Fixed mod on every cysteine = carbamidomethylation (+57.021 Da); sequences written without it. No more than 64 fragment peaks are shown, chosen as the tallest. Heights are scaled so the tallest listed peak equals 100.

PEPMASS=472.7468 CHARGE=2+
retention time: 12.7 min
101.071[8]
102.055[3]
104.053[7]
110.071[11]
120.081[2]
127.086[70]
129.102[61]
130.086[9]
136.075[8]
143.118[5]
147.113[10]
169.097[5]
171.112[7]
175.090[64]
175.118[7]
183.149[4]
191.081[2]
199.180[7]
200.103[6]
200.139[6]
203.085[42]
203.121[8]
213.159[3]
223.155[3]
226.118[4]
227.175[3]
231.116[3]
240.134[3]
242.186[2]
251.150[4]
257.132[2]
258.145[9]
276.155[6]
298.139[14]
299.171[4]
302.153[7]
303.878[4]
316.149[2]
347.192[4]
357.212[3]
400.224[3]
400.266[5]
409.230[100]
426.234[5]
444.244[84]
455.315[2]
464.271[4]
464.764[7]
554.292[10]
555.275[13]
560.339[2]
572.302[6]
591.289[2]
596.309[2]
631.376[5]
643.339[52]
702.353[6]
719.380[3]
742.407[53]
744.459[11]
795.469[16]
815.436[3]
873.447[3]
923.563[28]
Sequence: AMVAQPAEK, confident, 99%
PTMs: none; Theoretical neutral mass: 943.4797 Da; Precursor error: -0.7 ppm; Bond coverage: 8 of 8; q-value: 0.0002; Protein: Protein Niban 1 (NIBAN1, Q9BZQ8); Residues: 329-337; Protein's organism: Homo sapiens; Observed mass: 943.479 Da; Residues the ladder does not order: none
Assignments: imm Q (101.07), imm E (102.06), imm M (104.05), y1-18 (129.10), y1-17 (130.09), internal-VA-28 (143.12), y1 (147.11), internal-PA (169.10), internal-VA (171.11), a2 (175.09), internal-AQ (200.10), b2 (203.09), internal-MV-28 (203.12), internal-QP (226.12), internal-MV (231.12), y2-18 (258.15), y2 (276.16), internal-PAE (298.14), internal-VAQ (299.17), b3 (302.15), y3 (347.19), y4-18 (426.23), y4 (444.24), y5-18 (554.29), y5-17 (555.28), y5 (572.30), y6 (643.34), y7 (742.41), y8 (873.45)

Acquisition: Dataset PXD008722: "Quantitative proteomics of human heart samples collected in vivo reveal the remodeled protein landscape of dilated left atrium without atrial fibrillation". Sample from Homo sapiens. The sample: material: right atrium biopsy; clinical group: mitral valve regurgitation; fraction: 12. Peptides were generated by digestion with trypsin. MS2 spectra: HCD, acquired on Q Exactive.